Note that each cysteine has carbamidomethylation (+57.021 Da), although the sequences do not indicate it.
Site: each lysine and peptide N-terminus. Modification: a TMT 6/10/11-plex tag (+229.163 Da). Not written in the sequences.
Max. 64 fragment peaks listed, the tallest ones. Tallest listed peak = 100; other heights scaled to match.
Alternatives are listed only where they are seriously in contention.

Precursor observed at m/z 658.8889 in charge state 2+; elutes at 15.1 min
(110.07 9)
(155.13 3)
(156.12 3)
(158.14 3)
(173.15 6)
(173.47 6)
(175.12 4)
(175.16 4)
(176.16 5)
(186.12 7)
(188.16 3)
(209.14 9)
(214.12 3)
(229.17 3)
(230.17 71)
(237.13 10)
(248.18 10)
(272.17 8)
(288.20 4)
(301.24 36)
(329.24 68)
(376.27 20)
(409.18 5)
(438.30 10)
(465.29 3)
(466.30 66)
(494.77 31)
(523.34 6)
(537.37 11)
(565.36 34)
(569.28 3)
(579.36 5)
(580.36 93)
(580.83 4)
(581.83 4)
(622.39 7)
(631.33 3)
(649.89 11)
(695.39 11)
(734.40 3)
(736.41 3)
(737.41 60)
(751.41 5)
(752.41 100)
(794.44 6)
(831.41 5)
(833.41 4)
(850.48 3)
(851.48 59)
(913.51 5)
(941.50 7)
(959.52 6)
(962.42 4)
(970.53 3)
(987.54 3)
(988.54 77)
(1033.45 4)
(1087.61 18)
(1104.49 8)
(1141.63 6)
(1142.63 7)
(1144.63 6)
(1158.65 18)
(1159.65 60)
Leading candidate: VHVGDGFK
Est. probability: 0.99
Modifications: only the fixed ones; Elemental formula: C55[13C]8H99N13[15N]2O15; Calculated monoisotopic mass: 1315.7654 Da; Share of listed intensity explained: 77%; From protein: Spermidine synthase-like protein (CTHT_0062570, G0SE62); Location: 147-154; Order not fixed by the main ion series: none
Peak identities:
m/z 376.27: y1
m/z 523.34: y2
m/z 580.36: y3
m/z 695.39: y4
m/z 752.41: y5
m/z 851.48: y6
m/z 988.54: y7
m/z 494.77: y7²⁺
m/z 329.24: b1
m/z 466.30: b2
m/z 565.36: b3
m/z 622.39: b4
m/z 737.41: b5
m/z 794.44: b6
m/z 941.50: b7
m/z 734.40: y5-H2O
m/z 970.53: y7-H2O
m/z 301.24: a1
m/z 438.30: a2
m/z 537.37: a3
m/z 913.51: a7
m/z 649.89: p-H2O²⁺
m/z 209.14: internal HV-CO
m/z 237.13: internal HV
m/z 409.18: internal HVGD
m/z 110.07: immonium H
m/z 230.17: tag ion

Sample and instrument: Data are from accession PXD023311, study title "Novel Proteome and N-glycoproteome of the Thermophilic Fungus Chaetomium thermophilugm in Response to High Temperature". Sample from Thermochaetoides thermophila. Sample details: strain: CGMCC 3.17990; material: mycelium; medium: CCM medium; time: 3 days growth; temperature: 30, 50 and 55 °C mixed in one TMT set; fraction: 8. Digestion protease: trypsin. How were the spectra acquired? On Q Exactive Plus, using HCD.